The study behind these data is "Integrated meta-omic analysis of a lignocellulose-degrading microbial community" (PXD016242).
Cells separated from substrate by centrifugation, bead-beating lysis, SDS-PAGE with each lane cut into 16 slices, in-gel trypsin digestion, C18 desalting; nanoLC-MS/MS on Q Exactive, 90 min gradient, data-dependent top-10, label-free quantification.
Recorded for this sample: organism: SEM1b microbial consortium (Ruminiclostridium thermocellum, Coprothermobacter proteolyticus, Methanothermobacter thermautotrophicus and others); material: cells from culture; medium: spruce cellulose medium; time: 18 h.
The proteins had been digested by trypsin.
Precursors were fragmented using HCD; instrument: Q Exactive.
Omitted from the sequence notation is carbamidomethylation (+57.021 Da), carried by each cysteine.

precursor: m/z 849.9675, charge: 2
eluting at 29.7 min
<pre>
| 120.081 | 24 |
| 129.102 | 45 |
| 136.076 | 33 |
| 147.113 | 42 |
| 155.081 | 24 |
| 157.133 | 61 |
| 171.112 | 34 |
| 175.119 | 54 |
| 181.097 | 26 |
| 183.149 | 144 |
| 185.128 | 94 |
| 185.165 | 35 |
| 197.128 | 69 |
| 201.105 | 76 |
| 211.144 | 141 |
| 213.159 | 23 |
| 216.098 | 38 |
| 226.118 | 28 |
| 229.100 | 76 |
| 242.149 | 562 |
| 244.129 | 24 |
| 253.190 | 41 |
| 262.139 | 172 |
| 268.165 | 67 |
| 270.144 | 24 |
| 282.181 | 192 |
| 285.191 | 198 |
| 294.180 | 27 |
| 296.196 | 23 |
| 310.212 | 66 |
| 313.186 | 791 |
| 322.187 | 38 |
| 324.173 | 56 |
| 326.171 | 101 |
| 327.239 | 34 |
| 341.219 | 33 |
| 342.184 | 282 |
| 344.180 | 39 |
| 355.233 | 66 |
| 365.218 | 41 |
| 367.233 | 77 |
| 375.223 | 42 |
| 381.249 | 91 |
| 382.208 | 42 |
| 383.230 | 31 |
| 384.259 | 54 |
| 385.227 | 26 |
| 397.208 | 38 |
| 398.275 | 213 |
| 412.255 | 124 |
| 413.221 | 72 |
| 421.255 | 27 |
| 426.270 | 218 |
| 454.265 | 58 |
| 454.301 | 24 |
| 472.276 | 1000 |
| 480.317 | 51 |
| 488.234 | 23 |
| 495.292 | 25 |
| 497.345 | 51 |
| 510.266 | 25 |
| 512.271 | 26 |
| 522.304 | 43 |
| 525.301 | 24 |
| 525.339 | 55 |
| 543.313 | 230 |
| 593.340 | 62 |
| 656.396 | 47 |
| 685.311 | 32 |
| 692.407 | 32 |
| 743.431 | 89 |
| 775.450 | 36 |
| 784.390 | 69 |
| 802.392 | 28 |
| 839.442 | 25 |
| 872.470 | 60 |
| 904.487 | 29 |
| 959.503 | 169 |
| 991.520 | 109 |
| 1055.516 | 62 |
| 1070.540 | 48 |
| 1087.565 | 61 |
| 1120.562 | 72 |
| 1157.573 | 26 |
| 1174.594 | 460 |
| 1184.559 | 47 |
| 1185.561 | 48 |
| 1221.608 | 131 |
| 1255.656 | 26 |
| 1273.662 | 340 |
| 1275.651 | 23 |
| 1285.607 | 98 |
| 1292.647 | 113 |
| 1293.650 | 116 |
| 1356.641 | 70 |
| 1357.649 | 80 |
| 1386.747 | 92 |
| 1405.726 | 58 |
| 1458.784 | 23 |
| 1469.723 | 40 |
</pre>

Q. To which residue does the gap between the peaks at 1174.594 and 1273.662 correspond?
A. The interval measures 99.068 and matches valine (V), residue mass 99.068.

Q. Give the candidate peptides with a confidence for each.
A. AGLAIVSQSESLAPLDK (99%)

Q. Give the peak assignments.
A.
  129.102 y1-H2O
  147.113 y1
  157.133 internal LA-CO
  171.112 internal GL
  183.149 internal PL-CO
  185.128 internal LA
  185.165 internal IV-CO
  211.144 internal PL
  213.159 internal IV
  216.098 internal SQ
  242.149 b3
  244.129 y2-H2O
  262.139 y2
  282.181 internal LAP
  285.191 a4
  313.186 b4
  326.171 internal PLD
  355.233 internal GLAI
  375.223 y3
  397.208 internal APLD
  398.275 a5
  426.270 b5
  454.265 y4-H2O
  472.276 y4
  497.345 a6
  525.301 y5-H2O
  525.339 b6
  543.313 y5
  656.396 y6
  743.431 y7
  872.470 y8
  959.503 y9
  1070.540 y10-NH3
  1087.565 y10
  1157.573 y11-NH3
  1174.594 y11
  1255.656 y12-H2O
  1273.662 y12
  1386.747 y13
Another precursor seems to contribute: MPLATESEM[Oxidation]VATVFR/2 at m/z 849.41, with y1 175.119, b2 229.100, y2 322.187, b3 342.184, b4 413.221, y3 421.255, y4 522.304, y5 593.340, y6 692.407, y7 839.442, y9 1055.516, y10 1184.559, y11 1285.607, y12 1356.641, y13 1469.723